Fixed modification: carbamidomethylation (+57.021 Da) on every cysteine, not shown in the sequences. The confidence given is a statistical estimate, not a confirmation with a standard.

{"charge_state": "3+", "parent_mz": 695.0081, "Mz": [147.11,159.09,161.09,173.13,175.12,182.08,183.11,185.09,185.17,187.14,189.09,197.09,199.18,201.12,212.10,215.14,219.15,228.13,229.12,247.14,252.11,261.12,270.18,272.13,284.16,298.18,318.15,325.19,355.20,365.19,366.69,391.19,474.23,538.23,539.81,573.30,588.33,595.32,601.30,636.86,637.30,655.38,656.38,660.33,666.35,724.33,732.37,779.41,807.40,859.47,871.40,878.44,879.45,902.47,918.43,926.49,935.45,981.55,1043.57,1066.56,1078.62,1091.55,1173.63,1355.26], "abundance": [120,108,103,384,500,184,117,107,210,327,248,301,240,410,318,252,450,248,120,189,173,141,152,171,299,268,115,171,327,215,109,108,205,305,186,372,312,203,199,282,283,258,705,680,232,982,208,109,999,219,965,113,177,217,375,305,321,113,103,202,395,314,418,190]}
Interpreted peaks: y1+ +R 175.12 | y3+ +SE 391.19 | y4+ +M[+15.9949] 538.23 | y5+ +V 637.30 | y6+ +S 724.33 | y7+ +F 871.40 | b2+ +ST 189.09 | b6+ 666.35 | b8+ +LF 926.49 | y4-CH4SO+ 474.23 | y5-CH4SO+ 573.30 | y6-CH4SO+ 660.33 | y7-CH4SO+ 807.40 | y8-CH4SO+ 935.45 | b3-H2O+ 284.16 | b10-H2O+ 1066.56 | a2+ 161.09 | internal LNH 365.19
Proposed peptides: {"STLLNHLFGTQFSVM[+15.9949]SER": "90%"}
Mods: oxidation on M15 | Molecular formula: C91H143N25O29S | Calculated mass: 2082.0204 Da | Precursor error: -8.6 ppm | Intensity explained: 40% | Bond coverage: 9 of 17 | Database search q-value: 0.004 | Protein: GB1/RHD3-type G domain-containing protein (SEY1, A0A8S8ZF01) | Residues: 70-87 | Taxon: Sordaria macrospora

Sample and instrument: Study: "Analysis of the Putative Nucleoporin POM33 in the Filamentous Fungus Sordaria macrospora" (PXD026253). Source species: Sordaria macrospora. The sample: material: mycelium; medium: biomalt maize medium (BMM), liquid; time: 3 days growth; extract: anti-TagRFP-T pulldown, in-gel tryptic digest. Proteins were cut into peptides with trypsin. Instrument | Q Exactive HF. Where isotope peaks gave a fragment's charge, it was converted to its singly charged m/z.